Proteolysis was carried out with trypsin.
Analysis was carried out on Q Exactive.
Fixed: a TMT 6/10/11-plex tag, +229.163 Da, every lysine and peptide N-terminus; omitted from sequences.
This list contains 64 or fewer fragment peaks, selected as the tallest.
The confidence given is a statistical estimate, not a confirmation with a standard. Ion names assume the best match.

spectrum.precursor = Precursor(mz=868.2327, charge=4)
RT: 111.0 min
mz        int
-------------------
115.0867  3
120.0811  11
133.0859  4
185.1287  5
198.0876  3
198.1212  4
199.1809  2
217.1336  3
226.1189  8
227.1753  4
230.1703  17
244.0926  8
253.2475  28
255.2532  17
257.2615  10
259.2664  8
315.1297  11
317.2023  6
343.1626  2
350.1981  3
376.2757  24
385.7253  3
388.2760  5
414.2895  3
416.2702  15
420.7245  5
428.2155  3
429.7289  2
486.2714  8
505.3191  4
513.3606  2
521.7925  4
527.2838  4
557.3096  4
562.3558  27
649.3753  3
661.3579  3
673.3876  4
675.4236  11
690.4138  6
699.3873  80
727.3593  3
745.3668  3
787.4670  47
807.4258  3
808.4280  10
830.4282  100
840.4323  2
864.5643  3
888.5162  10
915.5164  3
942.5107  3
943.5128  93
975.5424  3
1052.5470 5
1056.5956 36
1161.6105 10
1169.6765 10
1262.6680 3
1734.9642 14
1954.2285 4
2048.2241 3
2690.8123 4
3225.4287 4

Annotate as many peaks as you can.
{"internal-LA": 185.1287, "internal-LI-CO": 199.1809, "internal-PQ": 226.1189, "internal-LI": 227.1753, "cleaved tag": 230.1703, "internal-NE": 244.0926, "internal-NEA": 315.1297, "b1": 317.2023, "internal-VNE": 343.1626, "y1": 376.2757, "y4-NH3++": 385.7253, "a2": 388.2760, "b2": 416.2702, "internal-NEAI": 428.2155, "y2": 562.3558, "y3-NH3": 673.3876, "y3": 690.4138, "b5": 699.3873, "y4": 787.4670, "b6": 830.4282, "y5": 888.5162, "a7": 915.5164, "y15-H2O++": 942.5107, "b7": 943.5128, "y6": 975.5424, "b8": 1056.5956, "y8": 1161.6105, "b9": 1169.6765, "y9": 1262.6680}

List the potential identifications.
SVPADMLILAGSAIVNEAILTGESTPQWK
Estimated probability: 0.99

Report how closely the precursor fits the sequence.
+2.1 ppm, based on a calculated m/z of 868.2309.